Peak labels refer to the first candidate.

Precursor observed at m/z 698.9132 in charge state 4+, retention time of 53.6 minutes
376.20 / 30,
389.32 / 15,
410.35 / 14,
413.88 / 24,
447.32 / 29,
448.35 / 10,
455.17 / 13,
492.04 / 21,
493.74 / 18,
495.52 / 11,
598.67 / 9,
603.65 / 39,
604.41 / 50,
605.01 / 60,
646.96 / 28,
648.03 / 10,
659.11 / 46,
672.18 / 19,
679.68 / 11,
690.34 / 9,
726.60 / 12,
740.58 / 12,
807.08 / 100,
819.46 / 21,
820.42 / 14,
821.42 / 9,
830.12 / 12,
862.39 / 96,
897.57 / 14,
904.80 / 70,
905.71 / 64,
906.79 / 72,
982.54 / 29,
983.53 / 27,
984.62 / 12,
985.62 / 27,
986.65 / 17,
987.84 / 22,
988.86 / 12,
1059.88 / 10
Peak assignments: 904.80 b11^2, 604.41 y12^3, 659.11 y13^3, 376.20 y1, 982.54 b6, 447.32 y2, 985.62 y7, 987.84 y13^2, 819.46 b5, 672.18 y8^2, 986.65 y7 13C, 820.42 b5 13C, 448.35 y2 13C
Assignment: (tmt)-VMM(ox)LVYPEELK(tmt)PVLTQAK(tmt) (confidence 50%); alternatively (tmt)-VM(ox)MLVYPEELK(tmt)PVLTQAK(tmt) (confidence 40%)
Source protein: Telomere-associated protein RIF1 (RIF1, Q5UIP0) | Observed mass: 2791.624 Da

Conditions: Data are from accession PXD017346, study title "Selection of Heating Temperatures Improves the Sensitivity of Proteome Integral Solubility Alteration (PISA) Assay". Species: Homo sapiens. The sample: material: cell line lysate. Proteolysis was carried out with trypsin. The instrument in this experiment was Orbitrap Fusion; ions were fragmented by CID. Fragments were measured at unit resolution, so match them within 0.5 m/z.